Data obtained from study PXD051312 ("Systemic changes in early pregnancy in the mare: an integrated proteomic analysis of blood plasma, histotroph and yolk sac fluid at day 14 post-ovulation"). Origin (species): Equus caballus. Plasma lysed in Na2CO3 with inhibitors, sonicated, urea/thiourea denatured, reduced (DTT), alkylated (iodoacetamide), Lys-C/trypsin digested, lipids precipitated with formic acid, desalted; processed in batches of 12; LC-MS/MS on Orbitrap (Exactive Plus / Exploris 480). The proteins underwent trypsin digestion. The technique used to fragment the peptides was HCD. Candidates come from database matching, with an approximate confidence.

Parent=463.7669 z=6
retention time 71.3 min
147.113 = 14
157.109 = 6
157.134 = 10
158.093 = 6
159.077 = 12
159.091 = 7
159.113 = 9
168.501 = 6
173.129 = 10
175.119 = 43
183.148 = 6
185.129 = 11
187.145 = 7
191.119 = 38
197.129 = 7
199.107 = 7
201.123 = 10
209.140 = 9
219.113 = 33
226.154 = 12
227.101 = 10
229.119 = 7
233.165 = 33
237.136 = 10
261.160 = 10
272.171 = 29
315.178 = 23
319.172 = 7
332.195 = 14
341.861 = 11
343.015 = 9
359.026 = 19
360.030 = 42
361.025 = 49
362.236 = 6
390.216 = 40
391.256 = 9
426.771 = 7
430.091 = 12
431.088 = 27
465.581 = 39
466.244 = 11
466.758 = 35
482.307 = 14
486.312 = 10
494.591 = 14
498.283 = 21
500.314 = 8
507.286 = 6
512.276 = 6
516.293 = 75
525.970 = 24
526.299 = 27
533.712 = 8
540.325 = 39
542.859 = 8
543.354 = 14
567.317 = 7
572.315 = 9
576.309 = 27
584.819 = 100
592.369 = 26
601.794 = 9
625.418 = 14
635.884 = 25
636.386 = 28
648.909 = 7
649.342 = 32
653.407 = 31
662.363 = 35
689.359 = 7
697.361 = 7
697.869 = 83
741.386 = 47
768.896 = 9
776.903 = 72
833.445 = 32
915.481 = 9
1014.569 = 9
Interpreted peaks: {"y1-H2O": 157.109, "int LA-CO": 157.134, "y1-NH3": 158.093, "int SA": 159.077, "a2": 173.129, "y1": 175.119, "int LA": 185.129, "int AF-CO": 191.119, "int PV": 197.129, "int PE-CO": 199.107, "b2": 201.123, "int HV-CO": 209.140, "int AF": 219.113, "int PK": 226.154, "int PE": 227.101, "int FL-CO": 233.165, "int HV": 237.136, "int FL": 261.160, "int SAR": 315.178, "y3": 319.172, "int AFL": 332.195, "y10(3+)": 390.216, "y12(3+)": 465.581, "y4": 466.244, "y8(2+)": 466.758, "y13(3+)": 494.591, "y9-H2O(2+)": 507.286, "y9(2+)": 516.293, "y10-NH3(2+)": 576.309, "y10(2+)": 584.819, "a6": 625.418, "b6-NH3": 636.386, "b12(2+)": 648.909, "y11(2+)": 649.342, "b6": 653.407, "y6": 662.363, "y12-NH3(2+)": 689.359, "y12(2+)": 697.869, "y13(2+)": 741.386, "y14(2+)": 776.903, "y15(2+)": 833.445, "y8-NH3": 915.481}
Proposed peptides:
1. LSARPKLKAFLASPEHVNRPVFGSR, 99%
Elemental formula: C126H205N39O32; Mass error: -1.3 ppm; Intensity explained: 66%; Backbone bonds with an ion: 14 of 24; Source protein: Glutathione S-transferase (LOC100053249, A0A9L0TQI2); Residues: 184-208; Residues whose order the peaks leave open: L1-S2, A3-K6, L7-F10, N18-R19, P20-V21, G23-S24